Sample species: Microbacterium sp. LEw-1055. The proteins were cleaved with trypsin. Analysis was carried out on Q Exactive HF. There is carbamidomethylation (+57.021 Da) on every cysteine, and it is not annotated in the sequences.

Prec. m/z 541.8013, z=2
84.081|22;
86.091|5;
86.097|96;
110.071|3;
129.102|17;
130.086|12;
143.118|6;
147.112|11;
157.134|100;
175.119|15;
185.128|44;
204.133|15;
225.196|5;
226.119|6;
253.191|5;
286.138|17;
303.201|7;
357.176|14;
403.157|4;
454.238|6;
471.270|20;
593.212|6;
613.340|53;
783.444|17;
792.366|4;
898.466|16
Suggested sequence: ALDGIAAPQAR [99%]
Mods: none | Calculated monoisotopic mass: 1081.5880 Da | Explained intensity: 77% | Bond coverage: 6 of 10 | Neutral mass: 1081.588 Da | Stretches of unproven order: A1-L2, P8-A10
What each peak is: Imm-L/I 86.097, a2 157.134, y1 175.119, b2 185.128, int(PQ) 226.119, int(LDG) 286.138, b4 357.176, y4-NH3 454.238, y4 471.270, y6 613.340, y8 783.444, y9 898.466